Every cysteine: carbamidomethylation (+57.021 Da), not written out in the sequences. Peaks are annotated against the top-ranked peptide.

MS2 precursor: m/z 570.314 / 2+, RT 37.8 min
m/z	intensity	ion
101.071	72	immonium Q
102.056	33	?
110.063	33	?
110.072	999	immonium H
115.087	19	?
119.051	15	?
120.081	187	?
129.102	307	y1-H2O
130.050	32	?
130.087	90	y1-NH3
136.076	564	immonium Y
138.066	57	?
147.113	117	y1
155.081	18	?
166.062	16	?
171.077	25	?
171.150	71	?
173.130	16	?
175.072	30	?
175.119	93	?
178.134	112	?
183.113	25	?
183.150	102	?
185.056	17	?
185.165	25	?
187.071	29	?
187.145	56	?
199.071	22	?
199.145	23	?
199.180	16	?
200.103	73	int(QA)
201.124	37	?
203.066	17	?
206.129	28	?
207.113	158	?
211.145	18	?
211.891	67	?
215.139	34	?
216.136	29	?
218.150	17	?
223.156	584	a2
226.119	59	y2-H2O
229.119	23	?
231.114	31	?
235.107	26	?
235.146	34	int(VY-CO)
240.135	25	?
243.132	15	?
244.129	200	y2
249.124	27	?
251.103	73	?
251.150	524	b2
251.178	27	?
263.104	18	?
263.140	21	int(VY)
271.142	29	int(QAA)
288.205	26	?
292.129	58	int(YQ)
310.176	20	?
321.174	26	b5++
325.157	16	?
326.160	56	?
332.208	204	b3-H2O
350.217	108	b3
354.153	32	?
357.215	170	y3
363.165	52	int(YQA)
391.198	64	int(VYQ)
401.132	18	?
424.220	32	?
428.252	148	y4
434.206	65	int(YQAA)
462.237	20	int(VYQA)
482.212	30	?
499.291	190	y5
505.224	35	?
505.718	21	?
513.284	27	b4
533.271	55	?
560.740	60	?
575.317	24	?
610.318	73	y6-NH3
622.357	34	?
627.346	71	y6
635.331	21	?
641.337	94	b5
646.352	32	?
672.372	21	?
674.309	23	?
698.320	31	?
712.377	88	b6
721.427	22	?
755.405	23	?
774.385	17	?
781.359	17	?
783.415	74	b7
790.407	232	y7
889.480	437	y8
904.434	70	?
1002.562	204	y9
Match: HLVYQAAIN(-17.03)K (0.75)
Precursor neutral mass: 1138.613 Da

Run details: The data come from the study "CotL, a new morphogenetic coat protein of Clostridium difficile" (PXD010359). organism=Clostridioides difficile 630. Sample conditions: strain: 630; material: spores; extract: total spore proteins, urea 8 M. Enzyme used for proteolysis: trypsin. Instrument = Q Exactive HF; fragmentation = HCD.